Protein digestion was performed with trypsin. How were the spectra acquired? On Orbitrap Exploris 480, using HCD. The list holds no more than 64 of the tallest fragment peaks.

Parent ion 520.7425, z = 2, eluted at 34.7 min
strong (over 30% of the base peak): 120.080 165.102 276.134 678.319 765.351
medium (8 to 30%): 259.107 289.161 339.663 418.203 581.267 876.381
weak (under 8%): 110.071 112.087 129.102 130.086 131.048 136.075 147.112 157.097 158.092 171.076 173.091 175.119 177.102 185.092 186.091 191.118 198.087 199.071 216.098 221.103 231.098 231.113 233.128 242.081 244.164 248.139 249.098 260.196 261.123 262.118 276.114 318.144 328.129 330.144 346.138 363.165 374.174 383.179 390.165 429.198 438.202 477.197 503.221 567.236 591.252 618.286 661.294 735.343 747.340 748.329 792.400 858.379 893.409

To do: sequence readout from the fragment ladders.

A neutral mass of 1039.470 Da follows from the precursor at m/z 520.7425 with charge 2+.

y ladder, starting at 19.018 for water plus a proton, read from the C-terminus:
y1 175.119: +156.101 = R
y ion 289.161: +114.042 = perhaps N, or G + G
y ion 418.203: +129.042 = E
y ion 581.267: +163.064 = Y
y ion 678.319: +97.052 = P
y ion 765.351: +87.032 = S
y ion 893.409: +128.058 = Q
From the last y ion to the whole peptide (MH+): 147.07 = F

b-ion series, N-terminus onward, starting at 1.007 (a proton):
b2 276.134: +275.127 = possibly F + Q, or K + M(+15.99)
b3 363.165: +87.031 = S

Putting the steps together: FQSPYE{114.042}R. This is not a full sequence.

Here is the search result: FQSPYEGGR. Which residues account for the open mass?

The gap of 114.042 is GG, calculated 114.043.
The peptide's calculated mass is 1039.472 Da.

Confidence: confident, 99%
Ions assigned: 112.087: imm. R-NH3; 120.080: imm. F; 136.075: imm. Y; 157.097: SP-CO internal; 158.092: y1-NH3; 175.119: y1; 185.092: SP internal; 198.087: QS-H2O internal; 216.098: QS internal; 233.128: PY-CO internal; 248.139: a2; 259.107: b2-NH3; 261.123: PY internal; 276.134: b2; 289.161: y3; 339.663: y6++; 346.138: b3-NH3; 363.165: b3; 374.174: y7-H2O++; 383.179: y7++; 390.165: PYE internal; 418.203: y4; 438.202: y8-H2O++; 477.197: SPYE internal; 581.267: y5; 661.294: y6-NH3; 678.319: y6; 747.340: y7-H2O; 748.329: y7-NH3; 765.351: y7; 876.381: y8-NH3; 893.409: y8